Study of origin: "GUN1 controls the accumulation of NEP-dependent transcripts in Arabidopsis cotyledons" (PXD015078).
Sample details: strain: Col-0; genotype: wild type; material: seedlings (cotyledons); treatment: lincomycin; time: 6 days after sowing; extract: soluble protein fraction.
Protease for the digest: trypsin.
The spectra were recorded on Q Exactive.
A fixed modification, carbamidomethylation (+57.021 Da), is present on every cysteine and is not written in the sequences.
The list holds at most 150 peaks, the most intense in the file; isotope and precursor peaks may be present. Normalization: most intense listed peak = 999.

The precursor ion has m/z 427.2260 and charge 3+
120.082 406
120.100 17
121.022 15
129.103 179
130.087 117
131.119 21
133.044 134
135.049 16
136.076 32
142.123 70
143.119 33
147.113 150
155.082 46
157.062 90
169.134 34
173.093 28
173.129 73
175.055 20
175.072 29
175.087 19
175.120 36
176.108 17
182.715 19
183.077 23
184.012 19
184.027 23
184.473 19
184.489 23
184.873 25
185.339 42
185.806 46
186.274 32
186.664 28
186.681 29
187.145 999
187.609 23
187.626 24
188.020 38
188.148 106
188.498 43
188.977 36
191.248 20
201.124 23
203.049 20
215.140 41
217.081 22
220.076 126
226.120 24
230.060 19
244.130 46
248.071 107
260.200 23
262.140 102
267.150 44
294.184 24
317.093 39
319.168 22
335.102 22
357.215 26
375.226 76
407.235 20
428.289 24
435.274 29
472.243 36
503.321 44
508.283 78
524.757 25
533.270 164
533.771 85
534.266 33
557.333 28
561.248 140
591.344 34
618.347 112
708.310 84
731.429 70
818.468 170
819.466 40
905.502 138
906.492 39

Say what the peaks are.
129.103 = y1-H2O, 130.087 = y1-NH3, 133.044 = imm(C(cam)), 147.113 = y1, 157.062 = internal SS-H2O, 173.129 = internal SI-CO, 175.072 = internal SS, 187.145 = a2, 201.124 = internal SI, 215.140 = b2, 220.076 = internal CS-CO, 230.060 = internal CS-H2O, 244.130 = y2-H2O, 248.071 = internal CS, 262.140 = y2, 317.093 = internal CSS-H2O, 335.102 = internal CSS, 357.215 = y3-H2O, 375.226 = y3, 472.243 = internal DKLD, 503.321 = y4, 524.757 = y9-NH3 2+, 533.270 = y9 2+, 533.771 = y9 2+ 13C, 618.347 = y5, 731.429 = y6, 818.468 = y7, 819.466 = y7 13C, 905.502 = y8

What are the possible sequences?
TICSSIDKLDK, probability 99%

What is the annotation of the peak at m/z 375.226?
m/z 375.226 is identified as y3, representing the last 3 residues (LDK), charge 1+.

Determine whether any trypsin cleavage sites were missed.
The number of missed sites is 1: after K8.

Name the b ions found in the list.
b2.